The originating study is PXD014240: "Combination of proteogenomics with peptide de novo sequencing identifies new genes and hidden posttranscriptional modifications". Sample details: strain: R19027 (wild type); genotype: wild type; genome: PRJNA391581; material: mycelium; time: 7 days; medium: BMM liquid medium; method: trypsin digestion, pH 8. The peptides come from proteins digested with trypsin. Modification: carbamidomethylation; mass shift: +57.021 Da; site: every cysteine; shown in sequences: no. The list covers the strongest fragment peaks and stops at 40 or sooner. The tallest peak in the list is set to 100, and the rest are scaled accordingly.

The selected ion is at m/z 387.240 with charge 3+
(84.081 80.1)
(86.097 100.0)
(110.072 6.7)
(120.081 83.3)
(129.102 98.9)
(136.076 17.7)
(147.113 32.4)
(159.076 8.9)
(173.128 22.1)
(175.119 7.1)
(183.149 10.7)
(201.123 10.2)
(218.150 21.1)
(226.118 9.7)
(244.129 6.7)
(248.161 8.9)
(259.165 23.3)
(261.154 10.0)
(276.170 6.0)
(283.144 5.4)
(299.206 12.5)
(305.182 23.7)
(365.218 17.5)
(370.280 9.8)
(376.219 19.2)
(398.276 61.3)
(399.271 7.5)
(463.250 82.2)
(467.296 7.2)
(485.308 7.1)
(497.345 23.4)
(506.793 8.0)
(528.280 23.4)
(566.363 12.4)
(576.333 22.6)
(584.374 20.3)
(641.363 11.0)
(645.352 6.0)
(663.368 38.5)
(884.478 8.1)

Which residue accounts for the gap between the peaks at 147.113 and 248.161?
Gap of 101.048 observed, consistent with residue mass 101.048 for threonine (T).

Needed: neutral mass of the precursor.
1158.698 Da, i.e. (m/z − 1.00728) × 3.

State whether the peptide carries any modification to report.
The answer is no.

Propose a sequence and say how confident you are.
1. KAVVVSLSAGTK | firm

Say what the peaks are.
147.11: y1 | 248.16: y2 | 305.18: y3 | 376.22: y4 | 463.25: y5 | 576.33: y6 | 663.37: y7 | 299.21: b3 | 398.28: b4 | 497.35: b5 | 584.37: b6 | 129.10: y1-18 | 645.35: y7-18 | 566.36: b6-18 | 370.28: a4 | 159.08: internal SA | 173.13: internal SL-28 | 201.12: internal SL | 84.08: imm K-17 | 86.10: imm L/I

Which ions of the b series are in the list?
b3, b4, b5 and b6.

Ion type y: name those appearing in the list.
y1, y2, y3, y4, y5, y6 and y7.

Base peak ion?
m/z 86.097: imm L/I, the immonium ion of leucine or isoleucine.